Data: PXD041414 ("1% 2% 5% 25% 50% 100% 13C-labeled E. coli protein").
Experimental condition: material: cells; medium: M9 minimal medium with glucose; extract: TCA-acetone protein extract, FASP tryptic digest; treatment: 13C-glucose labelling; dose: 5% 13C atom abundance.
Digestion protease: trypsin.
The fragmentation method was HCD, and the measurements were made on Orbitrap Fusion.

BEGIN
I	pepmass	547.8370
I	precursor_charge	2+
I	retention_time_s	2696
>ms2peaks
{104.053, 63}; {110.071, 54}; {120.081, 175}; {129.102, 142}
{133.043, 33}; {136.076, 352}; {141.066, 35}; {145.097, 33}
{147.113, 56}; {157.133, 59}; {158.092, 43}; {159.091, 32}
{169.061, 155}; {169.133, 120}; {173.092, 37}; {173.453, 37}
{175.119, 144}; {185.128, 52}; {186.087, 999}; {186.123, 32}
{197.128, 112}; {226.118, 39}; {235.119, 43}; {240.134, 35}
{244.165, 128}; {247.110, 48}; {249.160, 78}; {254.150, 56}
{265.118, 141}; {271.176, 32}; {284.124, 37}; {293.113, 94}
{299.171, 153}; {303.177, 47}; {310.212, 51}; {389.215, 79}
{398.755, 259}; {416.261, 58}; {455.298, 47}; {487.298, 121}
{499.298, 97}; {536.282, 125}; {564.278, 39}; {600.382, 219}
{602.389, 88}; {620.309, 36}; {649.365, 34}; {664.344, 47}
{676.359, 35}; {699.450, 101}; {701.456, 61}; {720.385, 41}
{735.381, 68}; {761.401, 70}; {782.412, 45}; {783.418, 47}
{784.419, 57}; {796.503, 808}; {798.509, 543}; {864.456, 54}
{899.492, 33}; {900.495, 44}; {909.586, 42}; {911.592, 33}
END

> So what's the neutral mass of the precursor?
Computed: 1093.659 Da. Method: (m/z − 1.00728) × 2.

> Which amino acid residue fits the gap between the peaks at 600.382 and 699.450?
With a residue mass of 99.068, valine (V) matches the gap of 99.068.

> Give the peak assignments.
175.119,y1
303.177,y2
416.261,y3
487.298,y4
600.382,y5
699.450,y6
796.503,y7
398.755,y7^2+
909.586,y8
455.298,y8^2+
186.087,b2
299.171,b3
169.061,b2-NH3
158.092,a2
271.176,a3
157.133,int(LA-CO)
169.133,int(PV-CO)
185.128,int(LA)
197.128,int(PV)
310.212,int(LPV)

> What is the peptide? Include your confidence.
* ANLPVLAIQR (99%)
Further peaks fit a co-eluting peptide: YEIDKESGALFVDR (3+), giving b2 293.113, y3 389.215, y4 536.282, y5 649.365, y8 864.456